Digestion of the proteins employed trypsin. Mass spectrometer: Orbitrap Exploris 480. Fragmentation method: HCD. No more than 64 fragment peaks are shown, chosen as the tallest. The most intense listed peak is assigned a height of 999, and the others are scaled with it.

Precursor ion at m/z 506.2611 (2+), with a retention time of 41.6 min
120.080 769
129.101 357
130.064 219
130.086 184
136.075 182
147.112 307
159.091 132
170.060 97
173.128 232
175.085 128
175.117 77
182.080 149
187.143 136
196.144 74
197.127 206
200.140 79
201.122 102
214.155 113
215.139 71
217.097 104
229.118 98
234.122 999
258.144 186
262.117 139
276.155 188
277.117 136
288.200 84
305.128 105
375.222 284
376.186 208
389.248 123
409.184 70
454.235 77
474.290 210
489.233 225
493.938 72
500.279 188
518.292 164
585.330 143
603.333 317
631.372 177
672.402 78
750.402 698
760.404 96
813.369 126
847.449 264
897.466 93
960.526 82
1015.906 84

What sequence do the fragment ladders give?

For precursor m/z 506.2611 and charge 2+: neutral mass 1010.508 Da.

y-ion series, C-terminus onward, starting at 19.018 (water plus a proton):
y1 147.112: +128.094 = K
y2 276.155: +129.043 = E
y3 375.222: +99.067 = V
y4 474.290: +99.068 = V
y5 603.333: +129.043 = E
y6 750.402: +147.069 = F
y7 897.466: +147.064 = F
Last y -> MH+ (whole peptide): 114.05 = N

b series, read from the N-terminus, beginning at a proton (1.007):
b2 262.117: +261.110 = a gap (could be F + N, in either order)
b3 409.184: +147.067 = F

The peptide assignment is NFFEVVEK, for which the calculated mass is 1010.507 Da.

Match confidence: 99%
Peak annotations: imm. F at 120.08 | y1-H2O at 129.10 | y1-NH3 at 130.09 | y1 at 147.11 | internal EV-CO at 201.12 | internal EV at 229.12 | a2 at 234.12 | y2-H2O at 258.14 | b2 at 262.12 | y2 at 276.16 | internal FE at 277.12 | y3 at 375.22 | internal FEV at 376.19 | b3 at 409.18 | y4 at 474.29 | y5 at 603.33 | y6 at 750.40 | y7 at 897.47